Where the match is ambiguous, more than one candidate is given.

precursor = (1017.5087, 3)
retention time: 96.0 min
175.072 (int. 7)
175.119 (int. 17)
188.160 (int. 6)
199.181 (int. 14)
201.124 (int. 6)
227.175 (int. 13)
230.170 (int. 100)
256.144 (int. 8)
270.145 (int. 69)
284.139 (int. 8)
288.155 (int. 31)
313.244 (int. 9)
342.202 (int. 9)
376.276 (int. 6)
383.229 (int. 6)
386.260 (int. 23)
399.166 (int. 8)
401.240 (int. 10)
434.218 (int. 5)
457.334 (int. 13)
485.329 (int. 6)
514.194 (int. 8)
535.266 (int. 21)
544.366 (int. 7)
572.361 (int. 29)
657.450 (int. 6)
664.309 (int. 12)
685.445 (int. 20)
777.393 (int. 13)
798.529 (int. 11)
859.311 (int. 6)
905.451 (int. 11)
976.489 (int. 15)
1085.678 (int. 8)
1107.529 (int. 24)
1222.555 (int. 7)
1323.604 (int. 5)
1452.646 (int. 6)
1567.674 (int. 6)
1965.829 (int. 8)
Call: SSILLDVK[+229.1629]PWDDETDMAQLETC[+57.0215]VR [99%]
PTMs: a TMT 6/10/11-plex tag on K8 and carbamidomethylation on C22
Calculated mass: 3049.4939 Da
Mass error: +3.4 ppm
Intensity explained: 87%
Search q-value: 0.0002
Taxon: Mus musculus
Residues whose order the peaks leave open: L5-K8, P9-D11, C22-V23
Peak assignments: 230.170 = intact tag, 270.145 = b3-H2O, 288.155 = b3, 572.361 = DVK[+229.1629] internal, 1107.529 = y9, 535.266 = y4, 685.445 = LDVK[+229.1629] internal, 175.119 = y1, 976.489 = y8, 199.181 = IL-CO internal, 777.393 = y6, 227.175 = IL internal, 457.334 = VK[+229.1629] internal, 664.309 = y5, 905.451 = y7, 401.240 = b4, 342.202 = LLD internal, 514.194 = PWDD internal, 399.166 = PWD internal, 1085.678 = b8, 256.144 = PW-CO internal, 1965.829 = y16, 284.139 = PW internal, 175.072 = b2, 1222.555 = y10, 1567.674 = y13, 383.229 = b4-H2O, 1452.646 = y12, 201.124 = SI internal, 1323.604 = y11, 434.218 = y3

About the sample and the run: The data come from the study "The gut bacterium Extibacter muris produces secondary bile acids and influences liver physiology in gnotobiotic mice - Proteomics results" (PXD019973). Species of origin: Mus musculus. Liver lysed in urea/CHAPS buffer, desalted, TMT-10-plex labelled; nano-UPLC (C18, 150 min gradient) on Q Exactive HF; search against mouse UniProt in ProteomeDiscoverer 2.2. Sample details: material: liver. Proteolysis was carried out with trypsin. Mass spectrometer used: Q Exactive HF.